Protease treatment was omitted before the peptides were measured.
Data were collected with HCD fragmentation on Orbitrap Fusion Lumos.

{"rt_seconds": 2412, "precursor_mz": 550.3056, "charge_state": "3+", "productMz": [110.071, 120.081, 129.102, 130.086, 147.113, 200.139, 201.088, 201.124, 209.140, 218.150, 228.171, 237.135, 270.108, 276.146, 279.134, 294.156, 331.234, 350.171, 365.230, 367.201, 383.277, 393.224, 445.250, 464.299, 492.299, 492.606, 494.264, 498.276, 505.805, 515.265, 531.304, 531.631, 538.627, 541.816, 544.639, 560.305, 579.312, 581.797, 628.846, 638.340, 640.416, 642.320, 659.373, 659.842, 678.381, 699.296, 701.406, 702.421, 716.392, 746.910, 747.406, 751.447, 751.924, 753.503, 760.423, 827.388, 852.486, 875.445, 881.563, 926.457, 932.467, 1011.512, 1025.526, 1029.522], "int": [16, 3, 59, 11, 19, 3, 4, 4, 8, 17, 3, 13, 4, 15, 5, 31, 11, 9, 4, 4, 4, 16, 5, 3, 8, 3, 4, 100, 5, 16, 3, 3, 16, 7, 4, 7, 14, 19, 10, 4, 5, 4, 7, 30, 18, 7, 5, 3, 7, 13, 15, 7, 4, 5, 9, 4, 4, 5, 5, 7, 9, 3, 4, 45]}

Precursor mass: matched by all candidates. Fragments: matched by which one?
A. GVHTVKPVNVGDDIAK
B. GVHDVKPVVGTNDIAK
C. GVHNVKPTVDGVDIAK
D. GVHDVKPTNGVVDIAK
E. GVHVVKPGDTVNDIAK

(E)
Totals of matched b and y ions: 9 for A, 10 for B, 8 for C, 10 for D and 18 for E.

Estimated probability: 0.99
Annotated peaks: 110.071: imm H, 129.102: a2, 130.086: y1-NH3, 147.113: y1, 200.139: y2-H2O, 201.124: y2-NH3, 209.140: internal VH-CO, 218.150: y2, 228.171: internal VK, 237.135: internal VH, 270.108: internal PGD, 276.146: b3-H2O, 294.156: b3, 331.234: y3, 365.230: a4, 393.224: b4, 445.250: b9++, 464.299: internal HVVK, 498.276: y14+++, 515.265: y10++, 560.305: y5, 579.312: y11++, 628.846: y12++, 659.373: y6, 659.842: b13++, 678.381: y13++, 746.910: y14++, 747.406: y14++ M+1, 760.423: y7, 875.445: y8, 932.467: y9, 1011.512: y10-H2O, 1029.522: y10